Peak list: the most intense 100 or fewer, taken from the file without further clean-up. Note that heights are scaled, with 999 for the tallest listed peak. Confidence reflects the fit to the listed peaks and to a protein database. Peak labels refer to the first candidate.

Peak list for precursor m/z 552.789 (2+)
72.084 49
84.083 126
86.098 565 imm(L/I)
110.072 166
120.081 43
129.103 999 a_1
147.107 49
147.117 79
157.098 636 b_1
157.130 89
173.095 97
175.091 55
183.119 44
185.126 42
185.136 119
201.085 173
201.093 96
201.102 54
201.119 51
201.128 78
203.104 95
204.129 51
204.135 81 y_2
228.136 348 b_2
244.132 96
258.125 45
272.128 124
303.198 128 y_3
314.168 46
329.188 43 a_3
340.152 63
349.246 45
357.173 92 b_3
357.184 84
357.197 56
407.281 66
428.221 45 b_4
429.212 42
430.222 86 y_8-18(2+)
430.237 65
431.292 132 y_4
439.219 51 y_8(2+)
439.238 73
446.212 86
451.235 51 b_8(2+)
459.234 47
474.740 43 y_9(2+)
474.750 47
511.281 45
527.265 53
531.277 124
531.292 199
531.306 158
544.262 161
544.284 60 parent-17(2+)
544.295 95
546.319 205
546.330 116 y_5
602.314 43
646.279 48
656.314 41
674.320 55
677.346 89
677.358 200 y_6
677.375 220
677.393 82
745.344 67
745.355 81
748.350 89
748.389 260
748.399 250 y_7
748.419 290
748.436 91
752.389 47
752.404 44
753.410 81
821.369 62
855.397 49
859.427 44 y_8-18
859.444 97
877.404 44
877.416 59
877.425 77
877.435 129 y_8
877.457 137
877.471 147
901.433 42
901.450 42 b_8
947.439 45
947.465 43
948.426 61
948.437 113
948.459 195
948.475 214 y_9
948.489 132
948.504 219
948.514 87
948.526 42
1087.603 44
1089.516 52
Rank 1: [+43.0058]-IAEAMDKVGK, probability 85%
Mods: carbamylation on the N-terminus; Chemical formula: C46H81N13O16S; Matched intensity: 38%; Bonds covered: 8 of 9; Protein match: Chaperonin GroEL (groL, A0A423V5M7); Residues: 160-169; Species: Streptomyces globisporus; Measured neutral mass: 1103.563 Da

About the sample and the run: Sampled organism(s): Streptomyces globisporus. Mycelium sonicated in ammonium bicarbonate, TCA/acetone precipitation, DTT reduction, iodoacetamide alkylation, trypsin/LysC digestion; microflow C18 LC (90 min gradient) on a TripleTOF 5600, positive ESI, data-dependent acquisition. Recorded for this sample: material: mycelium; setting: rhizosphere isolate of wild medicinal plants; medium: ISP-4 broth; time: 3 days growth; extract: intracellular proteins, tryptic digest. The protease here was trypsin. The mass spectrometer used for acquisition was TripleTOF 5600.